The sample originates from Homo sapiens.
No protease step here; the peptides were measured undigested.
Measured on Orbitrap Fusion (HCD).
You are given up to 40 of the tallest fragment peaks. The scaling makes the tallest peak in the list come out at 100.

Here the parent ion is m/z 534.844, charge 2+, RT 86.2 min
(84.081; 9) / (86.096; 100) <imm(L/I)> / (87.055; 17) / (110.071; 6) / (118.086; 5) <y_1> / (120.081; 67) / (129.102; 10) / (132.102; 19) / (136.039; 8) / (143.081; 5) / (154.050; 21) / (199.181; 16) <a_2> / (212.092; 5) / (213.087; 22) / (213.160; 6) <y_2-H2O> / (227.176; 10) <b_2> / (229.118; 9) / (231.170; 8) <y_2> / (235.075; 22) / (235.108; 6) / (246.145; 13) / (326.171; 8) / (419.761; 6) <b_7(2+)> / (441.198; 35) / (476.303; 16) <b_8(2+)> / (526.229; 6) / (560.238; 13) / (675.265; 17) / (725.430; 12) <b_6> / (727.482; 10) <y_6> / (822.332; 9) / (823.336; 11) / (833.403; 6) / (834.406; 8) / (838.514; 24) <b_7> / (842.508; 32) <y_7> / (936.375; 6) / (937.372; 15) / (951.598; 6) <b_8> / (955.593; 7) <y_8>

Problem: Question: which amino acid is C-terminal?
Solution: Residue: valine (V).

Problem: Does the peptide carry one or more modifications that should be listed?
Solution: Modifications to report: none.

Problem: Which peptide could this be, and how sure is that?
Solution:
1) ILDVRQILV | 95%

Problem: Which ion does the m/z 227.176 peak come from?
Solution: At m/z 227.176 the ion is b_2, which denotes the first 2 residues (IL), charge 1+.

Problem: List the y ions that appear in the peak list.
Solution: y1, y2, y6, y7 and y8.

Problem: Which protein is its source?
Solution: 3'-5' exoribonuclease HELZ2 (HELZ2, Q9BYK8), residues 2598 to 2606.